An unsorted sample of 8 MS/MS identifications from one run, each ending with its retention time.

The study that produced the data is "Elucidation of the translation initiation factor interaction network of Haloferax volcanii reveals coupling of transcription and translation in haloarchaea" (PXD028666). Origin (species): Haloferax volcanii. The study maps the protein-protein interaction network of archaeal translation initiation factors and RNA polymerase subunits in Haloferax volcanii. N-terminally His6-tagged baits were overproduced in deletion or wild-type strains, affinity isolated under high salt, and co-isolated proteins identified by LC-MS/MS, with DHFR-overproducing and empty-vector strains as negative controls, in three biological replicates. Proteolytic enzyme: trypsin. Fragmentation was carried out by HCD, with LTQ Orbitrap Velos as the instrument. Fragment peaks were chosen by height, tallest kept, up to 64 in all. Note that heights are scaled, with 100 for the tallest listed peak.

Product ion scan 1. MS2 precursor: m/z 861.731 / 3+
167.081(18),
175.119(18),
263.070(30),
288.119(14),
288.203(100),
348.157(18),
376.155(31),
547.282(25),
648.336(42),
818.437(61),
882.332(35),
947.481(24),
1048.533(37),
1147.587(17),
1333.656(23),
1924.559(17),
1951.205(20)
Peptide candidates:
- M(ox)DIDEFDPSAIADVTEGLTGSDLR - 0.99
Matched peaks:
167.081(18) = none,
175.119(18) = y1+,
263.070(30) = b2+,
288.119(14) = int TEG,
288.203(100) = y2+,
348.157(18) = a3+,
376.155(31) = b3+,
547.282(25) = y5+,
648.336(42) = y6+,
818.437(61) = y8+,
882.332(35) = b7+,
947.481(24) = y9+,
1048.533(37) = y10+,
1147.587(17) = y11+,
1333.656(23) = y13+,
1924.559(17) = none,
1951.205(20) = none
RT: 130.8 min

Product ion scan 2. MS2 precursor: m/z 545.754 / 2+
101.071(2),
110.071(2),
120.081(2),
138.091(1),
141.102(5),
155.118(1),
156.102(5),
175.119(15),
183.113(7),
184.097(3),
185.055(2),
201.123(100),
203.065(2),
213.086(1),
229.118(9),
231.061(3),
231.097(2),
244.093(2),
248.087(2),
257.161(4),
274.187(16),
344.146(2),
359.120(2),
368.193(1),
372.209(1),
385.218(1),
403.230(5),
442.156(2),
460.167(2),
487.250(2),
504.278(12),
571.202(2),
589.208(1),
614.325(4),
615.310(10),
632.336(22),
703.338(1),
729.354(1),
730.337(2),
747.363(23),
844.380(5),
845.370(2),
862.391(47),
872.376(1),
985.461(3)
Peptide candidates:
- DLDDQTEVR - 0.99
Matched peaks:
101.071(2) = imm(Q),
110.071(2) = none,
120.081(2) = none,
138.091(1) = none,
141.102(5) = none,
155.118(1) = none,
156.102(5) = none,
175.119(15) = y1+,
183.113(7) = none,
184.097(3) = none,
185.055(2) = none,
201.123(100) = a2+,
203.065(2) = int DD-CO,
213.086(1) = int TE-H2O,
229.118(9) = b2+,
231.061(3) = int DD,
231.097(2) = int TE,
244.093(2) = int DQ,
248.087(2) = none,
257.161(4) = y2-NH3+,
274.187(16) = y2+,
344.146(2) = b3+,
359.120(2) = int DDQ,
368.193(1) = none,
372.209(1) = none,
385.218(1) = y3-H2O+,
403.230(5) = y3+,
442.156(2) = none,
460.167(2) = int DDQT,
487.250(2) = y4-NH3+,
504.278(12) = y4+,
571.202(2) = none,
589.208(1) = none,
614.325(4) = y5-H2O+,
615.310(10) = y5-NH3+,
632.336(22) = y5+,
703.338(1) = none,
729.354(1) = y6-H2O+,
730.337(2) = y6-NH3+,
747.363(23) = y6+,
844.380(5) = y7-H2O+,
845.370(2) = y7-NH3+,
862.391(47) = y7+,
872.376(1) = none,
985.461(3) = none
RT: 30.9 min

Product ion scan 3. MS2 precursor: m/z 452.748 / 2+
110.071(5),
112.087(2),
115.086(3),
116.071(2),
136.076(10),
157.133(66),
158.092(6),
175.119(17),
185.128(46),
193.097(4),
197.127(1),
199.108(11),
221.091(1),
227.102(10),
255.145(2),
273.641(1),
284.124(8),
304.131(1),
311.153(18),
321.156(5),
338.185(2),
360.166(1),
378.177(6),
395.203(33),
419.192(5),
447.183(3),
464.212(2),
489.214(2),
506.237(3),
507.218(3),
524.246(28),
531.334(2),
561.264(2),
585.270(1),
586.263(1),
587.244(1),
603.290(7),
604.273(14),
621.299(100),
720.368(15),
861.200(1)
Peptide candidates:
- ALVPEGYR - 0.99
Matched peaks:
110.071(5) = none,
112.087(2) = imm(R-NH3),
115.086(3) = none,
116.071(2) = none,
136.076(10) = imm(Y),
157.133(66) = a2+,
158.092(6) = y1-NH3+,
175.119(17) = y1+,
185.128(46) = b2+,
193.097(4) = int GY-CO,
197.127(1) = int VP,
199.108(11) = int PE-CO,
221.091(1) = int GY,
227.102(10) = int PE,
255.145(2) = none,
273.641(1) = none,
284.124(8) = int PEG,
304.131(1) = none,
311.153(18) = y5++,
321.156(5) = y2-NH3+,
338.185(2) = y2+,
360.166(1) = none,
378.177(6) = y3-NH3+,
395.203(33) = y3+,
419.192(5) = none,
447.183(3) = none,
464.212(2) = none,
489.214(2) = none,
506.237(3) = y4-H2O+,
507.218(3) = y4-NH3+,
524.246(28) = y4+,
531.334(2) = none,
561.264(2) = none,
585.270(1) = none,
586.263(1) = none,
587.244(1) = none,
603.290(7) = y5-H2O+,
604.273(14) = y5-NH3+,
621.299(100) = y5+,
720.368(15) = y6+,
861.200(1) = none
RT: 45.1 min

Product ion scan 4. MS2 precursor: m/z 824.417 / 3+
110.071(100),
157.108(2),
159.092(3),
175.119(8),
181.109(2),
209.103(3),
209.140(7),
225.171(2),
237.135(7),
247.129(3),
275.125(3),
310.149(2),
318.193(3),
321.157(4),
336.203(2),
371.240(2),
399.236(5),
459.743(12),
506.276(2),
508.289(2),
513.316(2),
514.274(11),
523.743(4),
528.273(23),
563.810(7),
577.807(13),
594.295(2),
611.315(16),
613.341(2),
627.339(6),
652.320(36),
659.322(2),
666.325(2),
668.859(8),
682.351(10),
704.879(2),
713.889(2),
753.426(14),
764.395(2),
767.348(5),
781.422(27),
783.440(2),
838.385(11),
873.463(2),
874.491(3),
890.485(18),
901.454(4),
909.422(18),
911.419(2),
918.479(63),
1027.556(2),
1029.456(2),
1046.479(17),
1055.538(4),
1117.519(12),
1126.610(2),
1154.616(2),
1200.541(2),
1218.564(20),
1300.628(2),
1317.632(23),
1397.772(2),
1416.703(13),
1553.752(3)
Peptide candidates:
- RLEPDAVHHVVTAHAADAGWYR - 0.99
Matched peaks:
110.071(100) = imm(H),
157.108(2) = y1-H2O+,
159.092(3) = imm(W),
175.119(8) = y1+,
181.109(2) = int AH-CO,
209.103(3) = int AH,
209.140(7) = int VH-CO,
225.171(2) = none,
237.135(7) = int VH,
247.129(3) = int HH-CO,
275.125(3) = int HH,
310.149(2) = int TAH,
318.193(3) = none,
321.157(4) = y2-NH3+,
336.203(2) = int HVV,
371.240(2) = a3+,
399.236(5) = b3+,
459.743(12) = b8++,
506.276(2) = none,
508.289(2) = none,
513.316(2) = none,
514.274(11) = none,
523.743(4) = y9++,
528.273(23) = b9++,
563.810(7) = none,
577.807(13) = b10++,
594.295(2) = b5-NH3+,
611.315(16) = b5+,
613.341(2) = none,
627.339(6) = b11++,
652.320(36) = y5+,
659.322(2) = y12++,
666.325(2) = none,
668.859(8) = b12-H2O++,
682.351(10) = b6+,
704.879(2) = none,
713.889(2) = none,
753.426(14) = a7+,
764.395(2) = b7-NH3+,
767.348(5) = y6+,
781.422(27) = b7+,
783.440(2) = none,
838.385(11) = y7+,
873.463(2) = none,
874.491(3) = none,
890.485(18) = a8+,
901.454(4) = b8-NH3+,
909.422(18) = y8+,
911.419(2) = none,
918.479(63) = b8+,
1027.556(2) = none,
1029.456(2) = y9-NH3+,
1046.479(17) = y9+,
1055.538(4) = b9+,
1117.519(12) = y10+,
1126.610(2) = a10+,
1154.616(2) = b10+,
1200.541(2) = none,
1218.564(20) = y11+,
1300.628(2) = none,
1317.632(23) = y12+,
1397.772(2) = none,
1416.703(13) = y13+,
1553.752(3) = y14+
RT: 55.3 min

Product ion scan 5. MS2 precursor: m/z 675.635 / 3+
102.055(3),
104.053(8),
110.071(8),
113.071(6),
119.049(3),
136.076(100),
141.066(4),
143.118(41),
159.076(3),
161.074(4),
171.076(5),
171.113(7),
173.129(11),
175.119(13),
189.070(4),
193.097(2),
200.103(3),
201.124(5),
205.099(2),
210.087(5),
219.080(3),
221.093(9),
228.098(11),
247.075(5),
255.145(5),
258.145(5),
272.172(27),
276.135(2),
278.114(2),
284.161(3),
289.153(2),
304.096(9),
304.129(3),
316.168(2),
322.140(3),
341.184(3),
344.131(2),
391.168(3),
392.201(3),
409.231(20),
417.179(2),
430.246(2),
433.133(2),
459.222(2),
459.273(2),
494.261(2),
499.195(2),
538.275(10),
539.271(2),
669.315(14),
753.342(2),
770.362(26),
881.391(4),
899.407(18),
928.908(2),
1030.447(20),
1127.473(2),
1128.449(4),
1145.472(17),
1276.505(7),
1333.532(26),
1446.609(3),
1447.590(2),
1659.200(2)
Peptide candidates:
- GLYGTSLGMDMETMEHPR - 0.99
Matched peaks:
102.055(3) = imm(E),
104.053(8) = imm(M),
110.071(8) = imm(H),
113.071(6) = none,
119.049(3) = none,
136.076(100) = imm(Y),
141.066(4) = int GT-H2O,
143.118(41) = a2+,
159.076(3) = int GT,
161.074(4) = int GM-CO,
171.076(5) = none,
171.113(7) = b2+,
173.129(11) = int SL-CO,
175.119(13) = y1+,
189.070(4) = int GM,
193.097(2) = int YG-CO,
200.103(3) = none,
201.124(5) = int SL,
205.099(2) = none,
210.087(5) = none,
219.080(3) = int MD-CO,
221.093(9) = int YG,
228.098(11) = none,
247.075(5) = int MD,
255.145(5) = y2-NH3+,
258.145(5) = int SLG,
272.172(27) = y2+,
276.135(2) = none,
278.114(2) = none,
284.161(3) = none,
289.153(2) = none,
304.096(9) = int GMD,
304.129(3) = int YGT-H2O,
316.168(2) = b3-H2O+,
322.140(3) = int YGT,
341.184(3) = none,
344.131(2) = none,
391.168(3) = none,
392.201(3) = y3-NH3+,
409.231(20) = y3+,
417.179(2) = int LGMD,
430.246(2) = none,
433.133(2) = none,
459.222(2) = none,
459.273(2) = none,
494.261(2) = none,
499.195(2) = int TMEH,
538.275(10) = y4+,
539.271(2) = none,
669.315(14) = y5+,
753.342(2) = y6-NH3+,
770.362(26) = y6+,
881.391(4) = y7-H2O+,
899.407(18) = y7+,
928.908(2) = none,
1030.447(20) = y8+,
1127.473(2) = none,
1128.449(4) = y9-NH3+,
1145.472(17) = y9+,
1276.505(7) = y10+,
1333.532(26) = y11+,
1446.609(3) = y12+,
1447.590(2) = none,
1659.200(2) = none
RT: 86.8 min

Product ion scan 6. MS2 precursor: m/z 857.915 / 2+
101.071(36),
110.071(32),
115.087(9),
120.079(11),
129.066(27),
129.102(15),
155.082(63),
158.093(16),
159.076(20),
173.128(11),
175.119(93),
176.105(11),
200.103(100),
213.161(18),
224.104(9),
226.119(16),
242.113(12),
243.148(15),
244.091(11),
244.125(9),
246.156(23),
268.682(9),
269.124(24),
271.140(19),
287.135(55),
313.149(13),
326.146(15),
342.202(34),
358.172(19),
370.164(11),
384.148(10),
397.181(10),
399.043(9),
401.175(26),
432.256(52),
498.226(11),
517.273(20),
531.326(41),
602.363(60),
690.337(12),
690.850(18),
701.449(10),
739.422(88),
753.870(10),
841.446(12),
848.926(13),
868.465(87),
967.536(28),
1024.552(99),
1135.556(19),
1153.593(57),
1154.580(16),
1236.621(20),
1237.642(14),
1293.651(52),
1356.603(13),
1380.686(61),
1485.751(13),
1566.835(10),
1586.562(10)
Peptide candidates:
- AGAASGM(ox)EGVEHAVSVAR - 0.99
Matched peaks:
101.071(36) = a2+,
110.071(32) = imm(H),
115.087(9) = none,
120.079(11) = none,
129.066(27) = b2+,
129.102(15) = none,
155.082(63) = none,
158.093(16) = y1-NH3+,
159.076(20) = int AS,
173.128(11) = none,
175.119(93) = y1+,
176.105(11) = none,
200.103(100) = b3+,
213.161(18) = none,
224.104(9) = none,
226.119(16) = none,
242.113(12) = none,
243.148(15) = a4+,
244.091(11) = none,
244.125(9) = none,
246.156(23) = y2+,
268.682(9) = none,
269.124(24) = none,
271.140(19) = b4+,
287.135(55) = int GAAS,
313.149(13) = none,
326.146(15) = none,
342.202(34) = none,
358.172(19) = b5+,
370.164(11) = none,
384.148(10) = none,
397.181(10) = b6-H2O+,
399.043(9) = none,
401.175(26) = none,
432.256(52) = y4+,
498.226(11) = none,
517.273(20) = none,
531.326(41) = y5+,
602.363(60) = y6+,
690.337(12) = none,
690.850(18) = none,
701.449(10) = none,
739.422(88) = y7+,
753.870(10) = none,
841.446(12) = none,
848.926(13) = none,
868.465(87) = y8+,
967.536(28) = y9+,
1024.552(99) = y10+,
1135.556(19) = none,
1153.593(57) = y11+,
1154.580(16) = none,
1236.621(20) = none,
1237.642(14) = none,
1293.651(52) = y13-CH4SO+,
1356.603(13) = none,
1380.686(61) = y14-CH4SO+,
1485.751(13) = none,
1566.835(10) = none,
1586.562(10) = none
RT: 36.9 min

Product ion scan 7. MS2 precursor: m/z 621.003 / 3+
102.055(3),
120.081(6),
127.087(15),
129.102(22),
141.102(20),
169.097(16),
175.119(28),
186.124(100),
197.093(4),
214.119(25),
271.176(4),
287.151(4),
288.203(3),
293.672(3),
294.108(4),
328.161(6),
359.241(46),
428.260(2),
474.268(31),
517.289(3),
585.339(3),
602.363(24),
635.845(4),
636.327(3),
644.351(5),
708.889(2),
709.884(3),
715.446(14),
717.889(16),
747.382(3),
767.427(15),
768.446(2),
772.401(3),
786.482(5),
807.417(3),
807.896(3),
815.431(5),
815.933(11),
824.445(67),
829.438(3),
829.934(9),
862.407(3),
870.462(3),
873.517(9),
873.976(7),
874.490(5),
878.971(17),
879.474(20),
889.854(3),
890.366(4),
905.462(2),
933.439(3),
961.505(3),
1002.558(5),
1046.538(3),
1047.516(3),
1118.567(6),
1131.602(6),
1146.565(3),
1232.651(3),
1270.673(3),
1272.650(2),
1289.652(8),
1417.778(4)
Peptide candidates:
- NVNVFREESALKDALR - 0.99
Matched peaks:
102.055(3) = imm(E),
120.081(6) = imm(F),
127.087(15) = none,
129.102(22) = none,
141.102(20) = none,
169.097(16) = none,
175.119(28) = y1+,
186.124(100) = a2+,
197.093(4) = b2-NH3+,
214.119(25) = b2+,
271.176(4) = y2-NH3+,
287.151(4) = none,
288.203(3) = y2+,
293.672(3) = none,
294.108(4) = none,
328.161(6) = b3+,
359.241(46) = y3+,
428.260(2) = y8-H2O++,
474.268(31) = y4+,
517.289(3) = int NVFR,
585.339(3) = y5-NH3+,
602.363(24) = y5+,
635.845(4) = y11-NH3++,
636.327(3) = none,
644.351(5) = y11++,
708.889(2) = y12-H2O++,
709.884(3) = none,
715.446(14) = y6+,
717.889(16) = y12++,
747.382(3) = none,
767.427(15) = y13++,
768.446(2) = none,
772.401(3) = none,
786.482(5) = y7+,
807.417(3) = none,
807.896(3) = none,
815.431(5) = none,
815.933(11) = y14-NH3++,
824.445(67) = y14++,
829.438(3) = none,
829.934(9) = none,
862.407(3) = none,
870.462(3) = none,
873.517(9) = y8+,
873.976(7) = y15++,
874.490(5) = none,
878.971(17) = none,
879.474(20) = none,
889.854(3) = none,
890.366(4) = none,
905.462(2) = none,
933.439(3) = none,
961.505(3) = none,
1002.558(5) = y9+,
1046.538(3) = none,
1047.516(3) = none,
1118.567(6) = none,
1131.602(6) = y10+,
1146.565(3) = b10+,
1232.651(3) = none,
1270.673(3) = y11-NH3+,
1272.650(2) = none,
1289.652(8) = none,
1417.778(4) = none
RT: 72.6 min

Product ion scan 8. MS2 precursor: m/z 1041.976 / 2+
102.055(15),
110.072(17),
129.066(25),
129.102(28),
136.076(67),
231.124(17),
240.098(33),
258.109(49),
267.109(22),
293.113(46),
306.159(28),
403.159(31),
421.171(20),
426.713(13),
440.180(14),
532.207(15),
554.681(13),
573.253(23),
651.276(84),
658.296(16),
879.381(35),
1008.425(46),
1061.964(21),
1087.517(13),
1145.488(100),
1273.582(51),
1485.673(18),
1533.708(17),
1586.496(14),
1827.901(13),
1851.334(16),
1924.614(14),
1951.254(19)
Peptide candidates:
- EQYEFLKHELDSEEMR - 0.99
Matched peaks:
102.055(15) = a1+,
110.072(17) = imm(H),
129.066(25) = none,
129.102(28) = none,
136.076(67) = imm(Y),
231.124(17) = none,
240.098(33) = b2-H2O+,
258.109(49) = b2+,
267.109(22) = int HE,
293.113(46) = int YE,
306.159(28) = y2+,
403.159(31) = b3-H2O+,
421.171(20) = b3+,
426.713(13) = none,
440.180(14) = int YEF,
532.207(15) = b4-H2O+,
554.681(13) = none,
573.253(23) = y9++,
651.276(84) = y5+,
658.296(16) = none,
879.381(35) = y7+,
1008.425(46) = y8+,
1061.964(21) = none,
1087.517(13) = none,
1145.488(100) = y9+,
1273.582(51) = y10+,
1485.673(18) = none,
1533.708(17) = none,
1586.496(14) = none,
1827.901(13) = none,
1851.334(16) = none,
1924.614(14) = none,
1951.254(19) = none
RT: 71.7 min